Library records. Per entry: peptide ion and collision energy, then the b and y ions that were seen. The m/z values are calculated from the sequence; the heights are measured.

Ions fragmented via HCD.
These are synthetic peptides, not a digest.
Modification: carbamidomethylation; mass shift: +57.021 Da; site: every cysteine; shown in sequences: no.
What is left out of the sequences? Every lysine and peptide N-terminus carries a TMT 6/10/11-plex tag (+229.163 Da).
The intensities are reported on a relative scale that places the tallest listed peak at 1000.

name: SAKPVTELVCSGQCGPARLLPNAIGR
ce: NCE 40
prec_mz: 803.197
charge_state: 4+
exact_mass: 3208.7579
Mz: [175.1190,232.1404,317.2022,345.2245,373.2523,388.2393,416.2616,421.7787,471.3128,521.8367,530.3045,586.3580,589.3618,617.8726,627.3573,642.9000,692.4342,697.8879,740.4413,745.4973,772.4495,786.4205,790.4279,815.9656,824.1152,833.9439,844.4763,853.5254,861.8099,908.5056,913.9592,932.1751,963.4935,965.1949,1012.5560,1017.0316,1084.5568,1135.0807,1171.7087,1184.6149,1233.1412,1284.7927,1383.8612]
y: [323,118,118,59,353,118,59,59,265,206,29,1000,118,88,441,676,382,59,177,118,147,59,147,59,88,206,59,235,118,59,412,59,323,29,118,29,147,235,88,59,500,29,29]
ion: ["y1","y2","b1","y3","b3++","b2","y4","b4++","b5++","b6++","y5","b7++","y11++","y12++","y6","b8++","b9++","y13++","y7","b3","b10++","b18+++","y15++","b11++","b19+++","y16++","b12++","y8","b20+++","b13++","y17++","b22+++","y18++","y25+++","b25+++","b15++","y20++","y21++","b7","y22++","y23++","b8","b9"]

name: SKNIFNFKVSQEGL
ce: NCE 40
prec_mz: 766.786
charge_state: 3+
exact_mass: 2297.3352
Mz: [132.1019,189.1234,317.2022,318.1660,337.7337,394.7552,451.2972,524.8314,581.8528,655.3871,674.4601,788.5031,834.0161,883.5502,901.5871,927.0662,989.5829,991.5774,1048.6555,1136.6512,1162.6985,1250.6942,1309.7668,1397.7626]
y: [190,180,150,30,190,1000,670,410,820,280,80,270,200,50,120,40,140,30,90,80,130,80,80,80]
ion: ["y1","y2","b1","y3","b2++","b3++","b4++","b5++","b6++","b7++","b2","b3","b8++","b9++","b4","b10++","y7","y13++","b5","y8","b6","y9","b7","y10"]

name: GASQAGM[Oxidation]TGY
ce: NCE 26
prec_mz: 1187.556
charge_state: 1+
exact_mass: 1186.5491
Mz: [287.1917,340.1503,358.2288,445.2608,544.2072,573.3194,615.2443,644.3565,701.3780,743.3029,830.3349,848.4134,901.3720,949.4611,1006.4825]
y: [70,20,240,250,30,750,40,1000,470,40,70,660,30,560,360]
ion: ["b1","y3","b2","b3","y5","b4","y6","b5","b6","y7","y8","b7","y9","b8","b9"]

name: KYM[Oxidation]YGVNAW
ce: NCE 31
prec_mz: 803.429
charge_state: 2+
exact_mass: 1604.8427
Mz: [205.0972,276.1343,390.1772,530.7987,559.3094,587.4281,608.8436,665.8651,701.3837,750.4915,897.5269,1060.5902,1117.6116,1216.6801,1330.7230,1401.7601]
y: [114,80,34,80,250,114,284,1000,545,80,45,34,68,80,34,11]
ion: ["y1","y2","y3","b4++","b5++","b1","b6++","b7++","b8++","b2","b3","b4","b5","b6","b7","b8"]

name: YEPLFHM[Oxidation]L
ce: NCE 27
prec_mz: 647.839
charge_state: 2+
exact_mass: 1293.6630
Mz: [279.1373,393.2336,416.1962,508.7738,522.2761,563.2646,582.2915,619.3289,732.4130,773.4014,879.4814,1016.5403]
y: [340,40,420,1000,220,100,920,40,260,60,700,180]
ion: ["y2","b1","y3","b6++","b2","y4","b7++","b3","b4","y6","b5","b6"]

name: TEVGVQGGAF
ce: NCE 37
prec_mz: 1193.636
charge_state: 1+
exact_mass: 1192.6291
Mz: [166.0863,331.2179,460.2605,559.3289,616.3503,715.4188,843.4774,900.4988,957.5203,1028.5574]
y: [20,250,970,380,1000,290,150,70,90,30]
ion: ["y1","b1","b2","b3","b4","b5","b6","b7","b8","b9"]

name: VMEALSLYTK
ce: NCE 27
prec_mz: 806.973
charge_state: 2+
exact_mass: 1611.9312
Mz: [329.2386,376.2757,460.2791,477.3234,589.3217,640.3867,660.3588,753.4708,773.4429,840.5028,860.4749,953.5869,973.5590,1024.6240,1136.6223,1153.6666,1237.6699,1284.7070]
y: [1000,670,420,660,720,810,560,390,860,990,480,430,410,530,430,360,190,760]
ion: ["b1","y1","b2","y2","b3","y3","b4","y4","b5","y5","b6","y6","b7","y7","b8","y8","b9","y9"]

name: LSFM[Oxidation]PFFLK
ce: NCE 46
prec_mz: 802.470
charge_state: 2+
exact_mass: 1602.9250
Mz: [343.2543,376.2757,430.2863,489.3598,577.3547,636.4282,724.3901,783.4966]
y: [820,370,1000,150,310,80,10,20]
ion: ["b1","y1","b2","y2","b3","y3","b4","y4"]

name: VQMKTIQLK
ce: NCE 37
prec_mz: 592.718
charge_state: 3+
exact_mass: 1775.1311
Mz: [329.2386,376.2757,457.2972,473.3014,489.3598,523.8253,580.3673,588.3377,594.9077,617.4184,644.3966,660.4279,700.9386,724.4572,730.5024,831.5501,945.5956,1046.6433,1159.7273,1188.8080,1287.7859]
y: [643,732,393,393,518,589,571,179,250,732,786,322,250,1000,357,428,54,54,71,36,71]
ion: ["b1","y1","b2","b4++","y2","b5++","b6++","b3","y6++","y3","b7++","y7++","b8++","y8++","y4","y5","b4","b5","b6","y6","b7"]

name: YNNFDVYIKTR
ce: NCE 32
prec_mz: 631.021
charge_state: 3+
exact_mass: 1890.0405
Mz: [175.1190,276.1666,317.2159,373.7579,393.2336,455.2896,504.8238,507.2765,562.3373,621.3194,633.4245,635.8715,692.8929,746.5086,749.9144,768.3878,808.4479,858.9717,883.4147,909.5719,982.4832,1008.6403,1123.6672,1145.5465,1258.6306]
y: [90,10,10,20,50,40,1000,30,20,90,30,10,20,30,80,30,60,120,580,50,80,30,30,40,10]
ion: ["y1","y2","y3++","y4++","b1","y5++","y6++","b2","y7++","b3","y3","y8++","y9++","y4","y10++","b4","b9++","b10++","b5","y5","b6","y6","y7","b7","b8"]

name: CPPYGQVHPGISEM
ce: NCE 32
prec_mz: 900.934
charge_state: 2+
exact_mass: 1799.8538
Mz: [390.2009,487.2536,584.7922,633.2913,661.8293,706.3373,718.3713,747.3697,761.8873,770.3502,804.3912,826.4086,869.4186,932.4498,1031.5182,1168.5770,1411.6675]
y: [560,30,250,1000,220,70,280,50,110,100,60,130,70,250,420,520,180]
ion: ["b1","b2","b8++","y6","b10++","y13++","b11++","b4","b12++","y7","b5","b13++","y8","b6","b7","b8","y13"]